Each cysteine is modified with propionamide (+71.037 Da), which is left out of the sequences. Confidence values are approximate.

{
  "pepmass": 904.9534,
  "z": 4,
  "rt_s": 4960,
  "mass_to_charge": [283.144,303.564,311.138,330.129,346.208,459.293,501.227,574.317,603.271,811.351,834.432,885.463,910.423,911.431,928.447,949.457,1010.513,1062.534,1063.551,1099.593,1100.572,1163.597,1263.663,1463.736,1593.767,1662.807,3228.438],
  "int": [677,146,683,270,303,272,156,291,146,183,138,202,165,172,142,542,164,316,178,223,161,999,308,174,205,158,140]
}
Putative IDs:
#1 YFVSSGSVTVNADSSVQLLAEEAVTLDM(+15.99)LDLGAAK (fairly high, 90%)
Modifications: oxidation on M28
Elemental formula: C157H254N38O57S
Precursor mass error: -0.6 ppm
Protein match: ATP synthase F(1) complex subunit delta, mitochondrial (ATP5F1D, P05630)
Residues: 97-131
Taxon: Bos taurus
Fragment matches: 346.208: y4, 459.293: y5, 574.317: y6, 834.432: y8, 949.457: y9, 1062.534: y10, 1163.597: y11, 1662.807: y16, 311.138: b2, 928.447: b9, 885.463: y9-CH4SO, 1099.593: y11-CH4SO, 910.423: b9-H2O, 283.144: a2, 330.129: internal-AEE, 911.431: b9-H2O isotope

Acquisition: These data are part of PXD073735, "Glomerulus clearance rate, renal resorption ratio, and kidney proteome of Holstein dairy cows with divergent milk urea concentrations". Origin (species): Bos taurus. The digest was prepared with trypsin. Data were collected on Q Exactive HF.